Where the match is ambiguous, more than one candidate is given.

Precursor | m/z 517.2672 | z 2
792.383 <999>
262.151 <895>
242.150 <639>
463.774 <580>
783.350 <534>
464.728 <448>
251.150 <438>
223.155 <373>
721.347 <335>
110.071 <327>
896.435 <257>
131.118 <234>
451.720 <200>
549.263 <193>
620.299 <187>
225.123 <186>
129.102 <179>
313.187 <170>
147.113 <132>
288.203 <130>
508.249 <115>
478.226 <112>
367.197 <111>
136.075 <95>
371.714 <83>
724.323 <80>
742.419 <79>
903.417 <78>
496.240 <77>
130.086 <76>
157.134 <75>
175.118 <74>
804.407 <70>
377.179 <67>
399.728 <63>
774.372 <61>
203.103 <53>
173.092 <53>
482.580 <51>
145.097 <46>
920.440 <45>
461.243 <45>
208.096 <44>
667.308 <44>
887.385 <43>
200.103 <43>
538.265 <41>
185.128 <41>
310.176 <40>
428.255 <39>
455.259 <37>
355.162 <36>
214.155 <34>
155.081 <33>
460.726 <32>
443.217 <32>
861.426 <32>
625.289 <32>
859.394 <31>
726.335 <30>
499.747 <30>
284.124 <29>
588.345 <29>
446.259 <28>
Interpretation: IQATAATN(deam)SR - 99%
PTMs: deamidation on N8; Theoretical neutral mass: 1032.5200 Da; Mass error: -0.1 ppm; Matched intensity: 46%; Cleavages seen: 9 of 9; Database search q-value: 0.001; Source protein: Amino acid carrier protein (agcS, C0D7L7); Protein's organism: [Clostridium] asparagiforme; Observed mass: 1032.520 Da; Stretches of unproven order: none
Ions assigned: 175.118 = y(1); 262.151 = y(2); 377.179 = y(3); 478.226 = y(4); 549.263 = y(5); 620.299 = y(6); 721.347 = y(7); 792.383 = y(8); 920.440 = y(9); 460.726 = y(9)++; 242.150 = b(2); 313.187 = b(3); 774.372 = y(8)-H2O; 903.417 = y(9)-NH3; 451.720 = y(9)-H2O++; 225.123 = b(2)-NH3; 214.155 = a(2); 145.097 = int(AT-CO); 155.081 = int(AT-H2O); 173.092 = int(AT); 200.103 = int(QA)

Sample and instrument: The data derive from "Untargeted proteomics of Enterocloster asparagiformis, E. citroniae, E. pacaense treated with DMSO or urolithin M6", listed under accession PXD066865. Conditions of this sample: material: cell lysate; treatment: vehicle (DMSO); time: 4 h. Proteins were proteolysed with trypsin. Measurements were performed with Orbitrap Fusion as the instrument.